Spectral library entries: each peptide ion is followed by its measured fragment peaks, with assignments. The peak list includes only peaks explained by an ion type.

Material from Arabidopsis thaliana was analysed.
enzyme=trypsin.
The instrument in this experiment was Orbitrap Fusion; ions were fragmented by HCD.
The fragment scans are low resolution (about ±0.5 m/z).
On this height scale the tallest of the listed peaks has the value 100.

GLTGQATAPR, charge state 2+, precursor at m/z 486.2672
• 802.60 56.1 = y8 13C
• 801.42 97.2 = y8
• 701.57 56.9 = y7 13C
• 700.38 100.0 = y7
• 683.42 13.5 = b8-NH3 or y7-NH3
• 644.32 9.6 = y6 13C
• 643.38 52.2 = y6
• 516.26 33.6 = y5 13C
• 515.36 89.7 = y5
• 497.32 8.5 = y5-H2O
• 477.16 10.9 = parent-H2O++
• 445.31 13.9 = y4 13C
• 444.29 66.3 = y4
• 439.21 8.9 = b5-H2O
• 343.20 27.6 = y3
• 272.14 52.2 = y2 or b3
• 255.11 19.5 = y2-NH3 or b3-NH3
Conf.: confident, 99%

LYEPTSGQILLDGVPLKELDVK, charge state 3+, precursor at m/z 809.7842
• 1325.77 12.7 = y12
• 1213.78 10.9 = y11 13C
• 1212.82 11.8 = y11
• 1098.63 15.5 = y10 13C
• 1097.64 32.1 = y10
• 1076.39 17.3 = y20++
• 1040.66 6.9 = y9
• 1011.52 50.4 = y19++
• 942.56 36.3 = y8 13C
• 941.54 50.1 = y8
• 924.50 8.0 = y8-NH3
• 912.74 21.9 = y17++
• 869.46 11.4 = y16++
• 776.96 12.8 = y14++
• 713.32 8.2 = y6-H2O
• 675.08 31.0 = y19+++
• 663.69 12.8 = y12++
• 603.42 10.3 = y5
• 474.27 9.4 = y4
• 471.37 36.5 = y8++
• 406.27 18.0 = b3
• 277.11 70.8 = b2
• 249.20 100.0 = a2
• 246.18 24.3 = y2
Conf.: confident, 99%

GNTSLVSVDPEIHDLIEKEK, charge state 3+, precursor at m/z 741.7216
• 1351.68 10.7 = y11 13C
• 1350.68 12.5 = y11
• 1124.68 5.5 = y9
• 1012.50 8.1 = y8 13C
• 1011.55 16.0 = y8
• 976.33 11.9 = y17++
• 876.16 48.7 = y15++
• 874.49 10.3 = y7
• 826.87 76.5 = y14++
• 782.90 5.2 = y13++
• 759.52 5.1 = y6
• 733.85 54.2 = y12++
• 676.17 100.0 = y11++
• 646.41 3.9 = y5
• 641.25 3.3 = b7-H2O
• 562.96 6.7 = y9++
• 554.26 5.1 = b6-H2O
• 533.41 6.7 = y4
• 473.20 6.2 = b5
• 455.28 9.6 = b5-H2O
• 404.23 4.7 = y3
• 360.20 3.4 = b4
• 342.20 11.4 = b4-H2O
• 276.14 5.1 = y2
• 273.05 6.2 = b3
• 258.16 6.5 = y2-H2O
Conf.: confident, 99%

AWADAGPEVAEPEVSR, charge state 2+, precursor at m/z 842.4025
• 1355.69 20.7 = y13
• 1241.61 27.4 = y12 13C
• 1240.56 33.8 = y12
• 1170.56 67.1 = y11 13C
• 1169.61 100.0 = y11
• 1113.58 64.6 = y10 13C
• 1112.57 81.2 = y10
• 1016.60 8.1 = y9 13C
• 1015.51 10.3 = y9
• 886.47 26.8 = y8
• 798.43 7.8 = b8
• 788.48 28.2 = y7 13C
• 787.38 52.1 = y7
• 716.41 18.3 = y6
• 587.34 54.4 = y5
• 572.29 8.6 = b6
• 557.09 18.4 = y10++
• 544.21 7.6 = a6
• 515.26 15.1 = b5
• 487.24 9.9 = a5
• 444.09 16.2 = b4 or y8++
• 329.18 26.4 = b3
• 258.16 88.7 = b2
• 244.15 9.5 = y2-H2O
• 230.13 31.6 = a2
Conf.: confident, 99%